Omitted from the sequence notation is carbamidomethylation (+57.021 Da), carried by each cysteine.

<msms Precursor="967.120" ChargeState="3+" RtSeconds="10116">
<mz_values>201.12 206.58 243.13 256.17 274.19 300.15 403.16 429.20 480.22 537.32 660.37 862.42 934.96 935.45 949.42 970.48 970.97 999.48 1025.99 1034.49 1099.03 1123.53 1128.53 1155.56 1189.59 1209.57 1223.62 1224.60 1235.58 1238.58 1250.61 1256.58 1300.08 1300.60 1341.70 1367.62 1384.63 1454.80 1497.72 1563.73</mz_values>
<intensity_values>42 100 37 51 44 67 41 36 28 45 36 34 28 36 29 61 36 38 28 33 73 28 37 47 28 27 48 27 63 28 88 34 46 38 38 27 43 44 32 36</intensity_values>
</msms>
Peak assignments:
mz,ion
274.19,y2
660.37,y5
862.42,y7
999.48,y8
1128.53,y9
1256.58,y10
1384.63,y11
1497.72,y12
934.96,y15 2+
970.48,y16 2+
1034.49,y17 2+
1099.03,y18 2+
1155.56,y19 2+
1235.58,y20 2+
1300.08,y21 2+
300.15,b3
429.20,b4
1238.58,y10-H2O
1367.62,y11-NH3
1025.99,y17-NH3 2+
243.13,int. LE
403.16,int. LEC
935.45,y15 2+ M+1
Proposed sequence: DALECLEQAEEIIQQEHSDKEEVR selected as M+1, good, 90%
Modifications: only the fixed ones; Chemical formula: C119H192N34O48S; Cleavages seen: 15 of 23; Source protein: Interferon-induced protein with tetratricopeptide repeats 5 (IFIT5, Q13325); Location: 69-92

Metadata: Species: Homo sapiens. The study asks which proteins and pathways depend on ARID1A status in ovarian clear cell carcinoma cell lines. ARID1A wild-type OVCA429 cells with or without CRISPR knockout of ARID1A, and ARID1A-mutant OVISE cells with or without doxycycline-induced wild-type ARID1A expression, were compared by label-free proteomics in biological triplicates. The sample: strain: OVISE; material: cultured cells; genotype: ARID1A mutant with tet-inducible wild-type ARID1A; treatment: doxycycline (ARID1A induction); dose: 1 µg/ml; time: 96 h; medium: RPMI 1640 with 10% fetal calf serum. Digestion protease: trypsin. Spectra were acquired by HCD fragmentation.